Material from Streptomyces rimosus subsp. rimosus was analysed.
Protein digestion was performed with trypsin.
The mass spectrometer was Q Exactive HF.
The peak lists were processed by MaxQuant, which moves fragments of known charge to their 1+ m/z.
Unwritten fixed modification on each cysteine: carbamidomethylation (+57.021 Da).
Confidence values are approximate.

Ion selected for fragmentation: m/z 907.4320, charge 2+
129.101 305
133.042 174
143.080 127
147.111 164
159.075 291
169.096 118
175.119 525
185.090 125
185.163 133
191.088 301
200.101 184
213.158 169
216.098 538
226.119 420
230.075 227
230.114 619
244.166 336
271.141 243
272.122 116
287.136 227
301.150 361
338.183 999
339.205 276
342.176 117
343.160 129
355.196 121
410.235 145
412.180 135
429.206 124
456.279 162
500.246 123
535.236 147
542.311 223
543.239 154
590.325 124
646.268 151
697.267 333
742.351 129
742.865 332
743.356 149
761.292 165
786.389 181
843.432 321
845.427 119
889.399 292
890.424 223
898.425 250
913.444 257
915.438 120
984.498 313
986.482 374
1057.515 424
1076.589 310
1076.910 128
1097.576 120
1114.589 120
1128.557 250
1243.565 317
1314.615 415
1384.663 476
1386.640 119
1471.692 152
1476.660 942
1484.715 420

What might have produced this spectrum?
SAAAQAADAAAEAAEAAEPK (very strong)

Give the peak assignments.
147.111 [y1]; 244.166 [y2]; 786.389 [y8]; 915.438 [y9]; 986.482 [y10]; 1057.515 [y11]; 1128.557 [y12]; 1243.565 [y13]; 1314.615 [y14]; 159.075 [b2]; 230.114 [b3]; 301.150 [b4]; 429.206 [b5]; 500.246 [b6]; 129.101 [y1-H2O]; 355.196 [y3-H2O]; 412.180 [b5-NH3]; 898.425 [parent-H2O^2+]; 271.141 [internal AAQ]; 272.122 [internal AAE]; 342.176 [internal AAAQ]; 343.160 [internal AAAE]

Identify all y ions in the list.
y1, y2, y8, y9, y10, y11, y12, y13 and y14.

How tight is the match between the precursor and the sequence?
Since the calculated m/z is 907.4318, the error works out to +0.3 ppm.